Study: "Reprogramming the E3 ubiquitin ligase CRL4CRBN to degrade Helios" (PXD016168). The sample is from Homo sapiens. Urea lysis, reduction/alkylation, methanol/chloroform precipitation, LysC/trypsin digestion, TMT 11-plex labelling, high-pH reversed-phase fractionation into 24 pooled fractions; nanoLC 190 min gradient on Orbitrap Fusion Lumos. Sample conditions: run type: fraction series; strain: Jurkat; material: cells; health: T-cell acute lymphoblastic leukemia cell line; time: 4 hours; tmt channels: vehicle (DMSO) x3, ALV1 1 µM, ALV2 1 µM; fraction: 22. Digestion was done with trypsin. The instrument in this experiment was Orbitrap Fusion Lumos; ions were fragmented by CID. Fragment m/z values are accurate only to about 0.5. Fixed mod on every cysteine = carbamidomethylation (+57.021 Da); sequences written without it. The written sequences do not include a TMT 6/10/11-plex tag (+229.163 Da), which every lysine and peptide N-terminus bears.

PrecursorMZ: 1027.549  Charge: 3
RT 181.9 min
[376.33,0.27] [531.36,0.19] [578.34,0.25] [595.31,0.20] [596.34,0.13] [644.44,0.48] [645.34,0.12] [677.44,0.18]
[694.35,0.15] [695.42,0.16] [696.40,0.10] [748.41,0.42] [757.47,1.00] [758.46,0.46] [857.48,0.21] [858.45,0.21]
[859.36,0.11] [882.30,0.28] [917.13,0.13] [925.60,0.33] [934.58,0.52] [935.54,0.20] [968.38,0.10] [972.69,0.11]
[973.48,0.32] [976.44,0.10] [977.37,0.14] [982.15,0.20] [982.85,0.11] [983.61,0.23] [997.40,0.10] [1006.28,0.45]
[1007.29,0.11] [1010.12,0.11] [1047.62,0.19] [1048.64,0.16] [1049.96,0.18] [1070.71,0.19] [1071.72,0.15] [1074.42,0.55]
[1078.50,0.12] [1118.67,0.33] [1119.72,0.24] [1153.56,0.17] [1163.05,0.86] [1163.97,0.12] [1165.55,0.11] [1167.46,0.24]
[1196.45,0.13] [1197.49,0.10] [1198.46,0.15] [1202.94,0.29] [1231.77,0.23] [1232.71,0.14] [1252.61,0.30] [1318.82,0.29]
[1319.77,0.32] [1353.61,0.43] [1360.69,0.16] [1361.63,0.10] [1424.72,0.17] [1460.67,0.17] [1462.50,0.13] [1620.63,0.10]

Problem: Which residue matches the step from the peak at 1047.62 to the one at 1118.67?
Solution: Gap: 71.05 | Match: alanine (A) | Residue mass: 71.04

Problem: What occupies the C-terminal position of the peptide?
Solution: K = lysine.

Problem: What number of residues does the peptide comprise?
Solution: A total of 26 residues.

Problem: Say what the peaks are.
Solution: {"y1": 376.33, "b3": 531.36, "y3": 578.34, "b4": 644.44, "b4 isotope": 645.34, "y4": 677.44, "y5": 748.41, "b5": 757.47, "b5 isotope": 758.46, "b16(2+)": 882.30, "b17(2+)": 925.60, "y6": 934.58, "y6 isotope": 935.54, "b18(2+)": 982.15, "b7": 983.61, "y18(2+)": 1006.28, "y7": 1047.62, "y7 isotope": 1048.64, "y19(2+)": 1049.96, "b8": 1070.71, "b8 isotope": 1071.72, "b20(2+)": 1074.42, "y8": 1118.67, "y8 isotope": 1119.72, "y21(2+)": 1163.05, "b21(2+)": 1167.46, "b22(2+)": 1202.94, "y9": 1231.77, "y9 isotope": 1232.71, "b23(2+)": 1252.61, "y10": 1318.82, "b25(2+)": 1353.61, "b12": 1424.72}

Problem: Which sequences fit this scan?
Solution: DVSIIPESPGAEGSGHSIALWAVSDK [0.99]

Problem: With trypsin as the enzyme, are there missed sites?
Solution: None present.

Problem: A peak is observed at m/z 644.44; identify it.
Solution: At m/z 644.44 the ion is b4, which denotes the first 4 residues (DVSI), charge 1+.

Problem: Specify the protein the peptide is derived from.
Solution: Tectonin beta-propeller repeat-containing protein 1 (TECPR1, Q7Z6L1), residues 936 to 961.